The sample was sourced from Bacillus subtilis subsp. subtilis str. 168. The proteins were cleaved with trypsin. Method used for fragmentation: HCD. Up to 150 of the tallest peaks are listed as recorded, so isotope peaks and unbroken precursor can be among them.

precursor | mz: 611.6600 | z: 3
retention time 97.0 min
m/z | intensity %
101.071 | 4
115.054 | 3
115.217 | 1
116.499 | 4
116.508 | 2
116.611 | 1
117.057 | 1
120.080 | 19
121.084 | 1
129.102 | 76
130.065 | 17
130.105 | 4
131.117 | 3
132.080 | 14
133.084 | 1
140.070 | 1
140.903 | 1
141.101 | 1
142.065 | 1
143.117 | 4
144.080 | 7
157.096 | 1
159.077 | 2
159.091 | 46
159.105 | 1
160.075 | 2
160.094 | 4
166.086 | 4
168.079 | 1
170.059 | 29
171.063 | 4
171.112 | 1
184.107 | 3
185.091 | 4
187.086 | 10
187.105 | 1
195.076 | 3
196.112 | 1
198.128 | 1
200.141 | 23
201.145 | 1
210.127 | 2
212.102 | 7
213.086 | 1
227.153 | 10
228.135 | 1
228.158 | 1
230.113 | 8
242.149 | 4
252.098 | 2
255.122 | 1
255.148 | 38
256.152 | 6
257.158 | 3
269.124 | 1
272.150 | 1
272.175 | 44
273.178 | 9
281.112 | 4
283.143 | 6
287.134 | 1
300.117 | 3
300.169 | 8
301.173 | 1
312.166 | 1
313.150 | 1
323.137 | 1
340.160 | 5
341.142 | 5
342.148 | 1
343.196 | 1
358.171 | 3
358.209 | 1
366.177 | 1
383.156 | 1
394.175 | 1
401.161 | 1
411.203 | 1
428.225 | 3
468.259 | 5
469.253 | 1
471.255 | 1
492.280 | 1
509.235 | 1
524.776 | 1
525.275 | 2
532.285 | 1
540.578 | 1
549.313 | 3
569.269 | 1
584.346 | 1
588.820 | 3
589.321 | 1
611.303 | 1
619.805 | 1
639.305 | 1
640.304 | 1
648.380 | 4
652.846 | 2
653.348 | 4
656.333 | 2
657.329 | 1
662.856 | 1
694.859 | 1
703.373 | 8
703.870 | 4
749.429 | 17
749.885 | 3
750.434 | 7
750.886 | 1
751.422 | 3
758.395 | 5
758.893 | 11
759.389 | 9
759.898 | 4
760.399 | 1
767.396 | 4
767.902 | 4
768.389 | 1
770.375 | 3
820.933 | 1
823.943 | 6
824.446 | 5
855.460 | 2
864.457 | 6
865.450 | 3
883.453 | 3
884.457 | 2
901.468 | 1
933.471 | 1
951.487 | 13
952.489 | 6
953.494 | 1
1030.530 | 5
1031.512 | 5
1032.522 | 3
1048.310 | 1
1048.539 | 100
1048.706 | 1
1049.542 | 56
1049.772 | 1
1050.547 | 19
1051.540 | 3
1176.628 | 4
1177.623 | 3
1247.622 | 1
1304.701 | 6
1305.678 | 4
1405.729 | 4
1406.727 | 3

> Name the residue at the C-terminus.
Phenylalanine (F)

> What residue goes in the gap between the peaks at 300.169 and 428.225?
The residue mass of glutamine (Q) is 128.059, which matches the gap of 128.056.

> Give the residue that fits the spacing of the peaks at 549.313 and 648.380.
That is a gap of 99.067, so it matches valine (V) (residue mass 99.068).

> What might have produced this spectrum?
WLQTGAKPSDTVRNLF
Match confidence: 99%

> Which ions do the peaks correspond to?
101.071 [immonium Q], 120.080 [immonium F], 121.084 [immonium F isotope], 157.096 [int PS-CO], 159.077 [int TG], 159.091 [immonium W], 160.094 [immonium W isotope], 166.086 [y1], 185.091 [int PS], 212.102 [int QT-H2O], 228.135 [int NL], 230.113 [int QT], 242.149 [int LQ], 257.158 [int GAK], 269.124 [int QTG-H2O], 272.175 [a2], 273.178 [a2 isotope], 287.134 [int QTG], 300.117 [int PSD], 300.169 [b2], 301.173 [b2 isotope], 343.196 [int LQT], 358.171 [int QTGA], 358.209 [int TGAK], 411.203 [b3-NH3], 428.225 [b3], 469.253 [y13³⁺], 524.776 [y9²⁺], 525.275 [y9²⁺ isotope], 532.285 [y4-NH3], 549.313 [y4], 569.269 [b5-NH3], 588.820 [y10²⁺], 589.321 [y10²⁺ isotope], 640.304 [b6-NH3], 648.380 [y5], 652.846 [y12²⁺], 656.333 [int PSDTVR], 694.859 [y13-NH3²⁺], 703.373 [y13²⁺], 703.870 [y13²⁺ isotope], 749.429 [y6], 750.434 [y6 isotope], 758.395 [y14-H2O²⁺], 758.893 [y14-NH3²⁺], 759.389 [y14-NH3²⁺ isotope], 767.396 [y14²⁺], 767.902 [y14²⁺ isotope], 823.943 [y15²⁺], 824.446 [y15²⁺ isotope], 864.457 [y7], 865.450 [b8-NH3], 933.471 [y8-H2O], 951.487 [y8], 952.489 [y8 isotope], 953.494 [y8 2nd isotope], 1030.530 [y9-H2O], 1031.512 [y9-NH3], 1032.522 [y9-NH3 isotope], 1048.539 [y9], 1049.542 [y9 isotope], 1050.547 [y9 2nd isotope], 1176.628 [y10], 1177.623 [y10 isotope], 1304.701 [y12], 1405.729 [y13], 1406.727 [y13 isotope]